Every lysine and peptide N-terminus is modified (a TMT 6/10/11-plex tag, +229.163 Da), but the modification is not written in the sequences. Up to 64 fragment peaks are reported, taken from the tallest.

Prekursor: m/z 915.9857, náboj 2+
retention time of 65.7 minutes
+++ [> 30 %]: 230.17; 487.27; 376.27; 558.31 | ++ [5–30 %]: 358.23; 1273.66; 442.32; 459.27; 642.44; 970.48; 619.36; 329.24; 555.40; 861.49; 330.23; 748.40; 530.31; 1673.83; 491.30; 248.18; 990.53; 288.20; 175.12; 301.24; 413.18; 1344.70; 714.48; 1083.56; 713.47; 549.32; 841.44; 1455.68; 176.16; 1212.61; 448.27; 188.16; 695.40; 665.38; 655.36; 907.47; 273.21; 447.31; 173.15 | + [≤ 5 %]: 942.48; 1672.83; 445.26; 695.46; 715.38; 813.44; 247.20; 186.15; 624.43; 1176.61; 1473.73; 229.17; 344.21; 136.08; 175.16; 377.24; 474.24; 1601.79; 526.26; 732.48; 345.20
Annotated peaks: 376.27 -> y1+ | 491.30 -> y2+ | 619.36 -> y3+ | 748.40 -> y4+ | 861.49 -> y5+ | 990.53 -> y6+ | 1176.61 -> y7+ | 1273.66 -> y8+ | 1344.70 -> y9+ | 1473.73 -> y10+ | 358.23 -> b1+ | 487.27 -> b2+ | 558.31 -> b3+ | 655.36 -> b4+ | 841.44 -> b5+ | 970.48 -> b6+ | 1083.56 -> b7+ | 1212.61 -> b8+ | 1455.68 -> b10+ | 330.23 -> a1+ | 459.27 -> a2+ | 530.31 -> a3+ | 813.44 -> a5+ | 942.48 -> a6+ | 907.47 -> parent-NH3++ | 413.18 -> internal PWE | 526.26 -> internal PWEL | 230.17 -> cleaved tag
Rank 1: QEAPWELEQDK
Certainty: very strong, 99%
Other candidates: -
Modified residues: only the fixed ones | Molecular formula: C76[13C]8H129N17[15N]2O26 | Calculated mass: 1829.9565 Da | Mass error: +0.2 ppm | Share of listed intensity explained: 68% | Cleavages seen: 10 of 10

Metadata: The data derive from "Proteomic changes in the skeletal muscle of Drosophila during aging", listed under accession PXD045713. The biological source of the sample is Drosophila melanogaster. Conditions of this sample: run type: fraction series; strain: w1118; material: thorax (skeletal muscle), male; mixed conditions: age 1 week and 8 weeks; fraction: 2. The enzyme used for digestion was trypsin. Which instrument and fragmentation? Orbitrap Fusion and HCD.